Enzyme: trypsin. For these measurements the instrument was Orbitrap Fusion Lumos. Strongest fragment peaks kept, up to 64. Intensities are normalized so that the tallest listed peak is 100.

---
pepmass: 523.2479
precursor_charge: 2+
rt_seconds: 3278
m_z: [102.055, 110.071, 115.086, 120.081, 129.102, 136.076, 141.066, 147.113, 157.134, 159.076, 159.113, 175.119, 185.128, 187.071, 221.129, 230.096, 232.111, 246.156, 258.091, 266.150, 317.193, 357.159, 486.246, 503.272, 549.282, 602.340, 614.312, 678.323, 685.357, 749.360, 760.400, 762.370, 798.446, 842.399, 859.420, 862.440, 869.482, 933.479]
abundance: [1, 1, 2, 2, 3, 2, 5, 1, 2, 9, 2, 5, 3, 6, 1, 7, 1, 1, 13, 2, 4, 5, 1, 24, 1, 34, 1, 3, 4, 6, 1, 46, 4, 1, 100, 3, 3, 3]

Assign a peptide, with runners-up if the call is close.
GEPC[+57.0215]VWAAR (confidence 0.99)

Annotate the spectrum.
102.055	immonium E
159.076	a2
175.119	y1
187.071	b2
230.096	int(PC[+57.0215]-CO)
246.156	y2
258.091	int(PC[+57.0215])
317.193	y3
357.159	int(PC[+57.0215]V)
486.246	y4-NH3
503.272	y4
602.340	y5
762.370	y6
842.399	y7-NH3
859.420	y7